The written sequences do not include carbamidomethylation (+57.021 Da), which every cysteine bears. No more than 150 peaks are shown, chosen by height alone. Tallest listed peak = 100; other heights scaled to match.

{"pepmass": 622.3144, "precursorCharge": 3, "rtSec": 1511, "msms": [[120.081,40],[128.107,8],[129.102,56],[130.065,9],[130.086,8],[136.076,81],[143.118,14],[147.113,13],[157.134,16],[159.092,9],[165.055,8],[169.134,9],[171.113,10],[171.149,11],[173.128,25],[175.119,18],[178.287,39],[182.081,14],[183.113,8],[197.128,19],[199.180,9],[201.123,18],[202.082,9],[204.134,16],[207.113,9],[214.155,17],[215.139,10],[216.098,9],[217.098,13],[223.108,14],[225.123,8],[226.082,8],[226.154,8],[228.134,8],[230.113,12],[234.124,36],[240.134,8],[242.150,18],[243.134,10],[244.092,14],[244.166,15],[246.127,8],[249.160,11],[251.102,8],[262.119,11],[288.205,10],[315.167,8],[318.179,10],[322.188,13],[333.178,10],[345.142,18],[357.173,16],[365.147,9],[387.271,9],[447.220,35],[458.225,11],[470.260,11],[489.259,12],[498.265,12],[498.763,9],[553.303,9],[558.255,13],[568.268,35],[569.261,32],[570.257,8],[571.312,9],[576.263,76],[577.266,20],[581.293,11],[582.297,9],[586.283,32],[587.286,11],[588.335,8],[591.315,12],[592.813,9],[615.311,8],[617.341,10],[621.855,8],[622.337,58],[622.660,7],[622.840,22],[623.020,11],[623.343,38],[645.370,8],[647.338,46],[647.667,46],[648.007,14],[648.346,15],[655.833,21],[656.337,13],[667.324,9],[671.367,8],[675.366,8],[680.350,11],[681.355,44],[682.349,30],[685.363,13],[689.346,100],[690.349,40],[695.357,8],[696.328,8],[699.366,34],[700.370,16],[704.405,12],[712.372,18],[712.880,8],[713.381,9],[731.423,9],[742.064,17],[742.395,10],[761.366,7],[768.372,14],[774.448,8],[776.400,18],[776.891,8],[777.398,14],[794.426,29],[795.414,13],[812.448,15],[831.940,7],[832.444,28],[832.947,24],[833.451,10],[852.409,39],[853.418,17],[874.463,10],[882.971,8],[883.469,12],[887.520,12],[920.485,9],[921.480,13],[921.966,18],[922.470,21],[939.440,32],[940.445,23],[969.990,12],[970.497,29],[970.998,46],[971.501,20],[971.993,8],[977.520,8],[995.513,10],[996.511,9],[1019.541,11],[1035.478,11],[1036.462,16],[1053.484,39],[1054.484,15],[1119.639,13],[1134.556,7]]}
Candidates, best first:
1) QLTQDLLNSYIENEGK, probability 99%
Modified residues: none | Chemical formula: C80H129N21O30 | Mass error: -0.0 ppm | Share of listed intensity explained: 43% | Bonds covered: 12 of 15 | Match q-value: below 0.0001 | Protein match: Heat shock 70 kDa protein 4L (Hspa4l, P48722) | Taxon: Mus musculus
Interpreted peaks: 129.102 -> y1-18; 130.086 -> y1-17; 136.076 -> imm Y; 147.113 -> y1; 197.128 -> internal LT-18; 202.082 -> internal NS; 204.134 -> y2; 214.155 -> a2; 215.139 -> internal LT; 216.098 -> internal QD-28; 223.108 -> internal SY-28; 225.123 -> b2-17; 228.134 -> internal LN; 230.113 -> internal TQ; 242.150 -> b2; 243.134 -> internal IE; 244.092 -> internal QD; 251.102 -> internal SY; 315.167 -> y3-18; 333.178 -> y3; 345.142 -> internal TQD; 365.147 -> internal NSY; 447.220 -> y4; 458.225 -> internal LTQD; 470.260 -> internal QDLL; 558.255 -> y5-18; 568.268 -> b5-18; 569.261 -> b5-17; 576.263 -> y5; 577.266 -> y5+i; 586.283 -> b5; 587.286 -> b5+i; 681.355 -> b6-18; 689.346 -> y6; 690.349 -> y6+i; 699.366 -> b6; 700.370 -> b6+i; 812.448 -> b7; 852.409 -> y7; 853.418 -> y7+i; 939.440 -> y8; 940.445 -> y8+i; 995.513 -> b9-18; 996.511 -> b9-18+i; 1035.478 -> y9-18; 1036.462 -> y9-17; 1053.484 -> y9; 1054.484 -> y9+i

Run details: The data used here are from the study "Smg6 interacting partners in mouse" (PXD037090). The sample was obtained from Mus musculus. The sample: material: chromatoid body from testis; genotype: control (Smg6 floxed, Ngn3-Cre negative); extract: DDX4 immunoprecipitation (chromatoid body isolation). Digestion enzyme: trypsin. Mass spectrometer LTQ Orbitrap Elite, fragmentation HCD.